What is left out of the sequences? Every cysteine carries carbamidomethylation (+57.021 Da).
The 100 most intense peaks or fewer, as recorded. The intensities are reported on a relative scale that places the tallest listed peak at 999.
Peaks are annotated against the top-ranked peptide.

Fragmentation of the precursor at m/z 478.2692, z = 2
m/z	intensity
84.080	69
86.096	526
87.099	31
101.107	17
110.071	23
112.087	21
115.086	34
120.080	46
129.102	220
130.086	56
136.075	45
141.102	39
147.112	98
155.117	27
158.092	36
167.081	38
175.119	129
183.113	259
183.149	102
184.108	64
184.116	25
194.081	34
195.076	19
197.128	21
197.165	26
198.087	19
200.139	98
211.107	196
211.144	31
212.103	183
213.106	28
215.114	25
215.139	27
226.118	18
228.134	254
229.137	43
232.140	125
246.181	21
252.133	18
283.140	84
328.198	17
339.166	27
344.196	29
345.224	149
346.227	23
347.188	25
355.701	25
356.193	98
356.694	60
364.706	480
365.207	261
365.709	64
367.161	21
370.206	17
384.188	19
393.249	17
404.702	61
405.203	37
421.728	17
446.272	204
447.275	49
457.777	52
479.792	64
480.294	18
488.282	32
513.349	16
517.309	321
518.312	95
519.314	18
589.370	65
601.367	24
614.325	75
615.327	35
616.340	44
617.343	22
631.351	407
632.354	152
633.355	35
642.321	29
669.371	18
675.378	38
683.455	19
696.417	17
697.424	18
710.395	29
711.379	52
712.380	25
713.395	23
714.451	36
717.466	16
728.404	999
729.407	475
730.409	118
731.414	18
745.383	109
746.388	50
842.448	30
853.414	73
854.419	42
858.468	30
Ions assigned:
* 175.119 = y1 +R
* 232.140 = y2 +G
* 345.224 = y3 +L
* 446.272 = y4 +T
* 517.309 = y5 +A
* 631.351 = y6 +N
* 728.404 = y7 +P
* 364.706 = y7(2+)
* 842.448 = y8 +N
* 421.728 = y8(2+)
* 228.134 = b2 +LN
* 158.092 = y1-NH3
* 215.114 = y2-NH3
* 328.198 = y3-NH3
* 614.325 = y6-NH3
* 710.395 = y7-H2O
* 711.379 = y7-NH3
* 355.701 = y7-H2O(2+)
* 356.193 = y7-NH3(2+)
* 211.107 = b2-NH3
* 200.139 = a2
* 184.108 = NP-CO internal
* 197.128 = TL-H2O internal
* 212.103 = NP internal
* 215.139 = TL internal
* 283.140 = PNA internal
* 384.188 = PNAT internal
* 86.096 = imm. L/I
* 112.087 = imm. R-NH3
* 87.099 = imm. L/I M+1
* 213.106 = NP internal M+1
* 229.137 = b2 M+1
* 346.227 = y3 M+1
* 356.694 = y7-NH3(2+) M+1
* 365.207 = y7(2+) M+1
* 365.709 = y7(2+) M+2
* 447.275 = y4 M+1
* 518.312 = y5 M+1
* 519.314 = y5 M+2
* 615.327 = y6-NH3 M+1
* 632.354 = y6 M+1
* 633.355 = y6 M+2
* 712.380 = y7-NH3 M+1
* 729.407 = y7 M+1
* 730.409 = y7 M+2
* 731.414 = y7 M+3
Candidate: LNPNATLGR - 99%
Molecular formula: C40H70N14O13
Calculated monoisotopic mass: 954.5247 Da
Explained intensity: 72%
Cleavages seen: 8 of 8
Neutral mass: 954.524 Da

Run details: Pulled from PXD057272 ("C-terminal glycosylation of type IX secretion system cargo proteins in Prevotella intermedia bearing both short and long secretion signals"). The specimen is from Prevotella intermedia ATCC 25611 = DSM 20706. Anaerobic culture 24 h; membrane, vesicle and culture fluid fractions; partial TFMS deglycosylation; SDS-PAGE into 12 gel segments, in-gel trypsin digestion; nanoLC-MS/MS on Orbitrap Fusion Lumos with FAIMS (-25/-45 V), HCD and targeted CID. The sample: strain: ATCC 25611; medium: brain-heart infusion and tryptic soy broth with hemin, vitamin K and cysteine; time: 24 h growth. Proteins were digested with trypsin. Instrument | Orbitrap Fusion Lumos.